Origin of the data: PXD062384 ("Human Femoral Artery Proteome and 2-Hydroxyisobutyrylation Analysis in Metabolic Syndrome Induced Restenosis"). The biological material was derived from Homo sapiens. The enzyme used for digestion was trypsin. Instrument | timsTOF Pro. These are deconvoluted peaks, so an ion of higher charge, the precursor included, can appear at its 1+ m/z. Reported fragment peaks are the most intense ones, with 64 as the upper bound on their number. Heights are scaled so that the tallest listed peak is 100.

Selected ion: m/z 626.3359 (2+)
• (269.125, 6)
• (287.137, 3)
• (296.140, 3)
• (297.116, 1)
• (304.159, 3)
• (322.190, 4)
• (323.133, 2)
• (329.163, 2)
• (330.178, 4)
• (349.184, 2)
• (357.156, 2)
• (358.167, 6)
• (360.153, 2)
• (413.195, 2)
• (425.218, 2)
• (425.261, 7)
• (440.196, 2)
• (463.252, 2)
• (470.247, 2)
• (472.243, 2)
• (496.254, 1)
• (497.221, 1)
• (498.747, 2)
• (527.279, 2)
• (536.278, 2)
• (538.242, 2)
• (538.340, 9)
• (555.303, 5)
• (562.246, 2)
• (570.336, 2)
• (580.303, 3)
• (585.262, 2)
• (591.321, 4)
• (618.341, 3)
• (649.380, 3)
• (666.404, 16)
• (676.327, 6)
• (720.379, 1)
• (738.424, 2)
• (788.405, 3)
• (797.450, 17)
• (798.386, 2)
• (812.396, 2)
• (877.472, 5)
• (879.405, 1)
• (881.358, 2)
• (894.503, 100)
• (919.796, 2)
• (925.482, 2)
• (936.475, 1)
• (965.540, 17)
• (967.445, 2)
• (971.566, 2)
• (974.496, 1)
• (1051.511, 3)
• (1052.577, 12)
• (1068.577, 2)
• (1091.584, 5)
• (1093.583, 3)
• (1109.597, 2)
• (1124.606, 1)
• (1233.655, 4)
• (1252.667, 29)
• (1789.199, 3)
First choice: AAGSAPMQLHLR, firm
PTMs: none; Chemical formula: C53H90N18O15S; Calculated monoisotopic mass: 1250.6554 Da; Share of listed intensity explained: 63%; Backbone bonds with an ion: 8 of 11; Organism: Homo sapiens; Measured neutral mass: 1250.657 Da; Residues whose order the peaks leave open: H10-R12
Ion assignments: y3 = 425.26; y4 = 538.34; y5 = 666.40; y6 = 797.45; y7 = 894.50; y8 = 965.54; y9 = 1052.58; y10 = 1109.60; y10^2 = 555.30; b4 = 287.14; b5 = 358.17; y5-NH3 = 649.38; y7-NH3 = 877.47; y10-H2O = 1091.58; b4-H2O = 269.13; a5 = 330.18; int PMQL = 470.25